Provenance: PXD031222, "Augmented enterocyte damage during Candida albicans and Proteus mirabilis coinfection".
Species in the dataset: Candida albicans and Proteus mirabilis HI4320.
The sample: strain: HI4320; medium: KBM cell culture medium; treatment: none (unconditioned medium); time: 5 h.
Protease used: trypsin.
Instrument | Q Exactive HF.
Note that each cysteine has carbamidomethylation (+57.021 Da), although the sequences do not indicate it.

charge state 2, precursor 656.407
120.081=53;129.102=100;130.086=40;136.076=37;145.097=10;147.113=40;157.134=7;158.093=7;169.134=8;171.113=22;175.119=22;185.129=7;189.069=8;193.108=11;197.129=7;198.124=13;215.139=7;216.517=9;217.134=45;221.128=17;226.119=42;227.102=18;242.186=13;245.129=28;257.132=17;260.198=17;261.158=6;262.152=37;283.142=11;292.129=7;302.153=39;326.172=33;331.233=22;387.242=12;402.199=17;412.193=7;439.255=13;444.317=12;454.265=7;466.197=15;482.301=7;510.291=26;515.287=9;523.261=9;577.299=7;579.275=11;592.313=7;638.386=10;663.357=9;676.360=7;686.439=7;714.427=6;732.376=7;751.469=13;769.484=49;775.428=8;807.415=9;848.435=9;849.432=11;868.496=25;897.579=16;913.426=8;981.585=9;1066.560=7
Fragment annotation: y1-H2O at 129.102, y1-NH3 at 130.086, y1 at 147.113, b2 at 171.113, y2-H2O at 242.186, y2 at 260.198, b3 at 302.153, int(PEV) at 326.172, y3 at 331.233, int(PEVI) at 439.255, y4 at 444.317, int(KPEV) at 454.265, int(PEVIA) at 510.291, y7-H2O at 751.469, y7 at 769.484, b8 at 868.496, y8 at 897.579, b9 at 981.585
Peptide call: IGMIKPEVIALK - 99%
Formula: C61H110N14O15S
Backbone bonds with an ion: 8 of 11
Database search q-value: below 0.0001
Organism: Proteus mirabilis
Observed mass: 1310.799 Da
Stretches of unproven order: I1-G2, P6-V8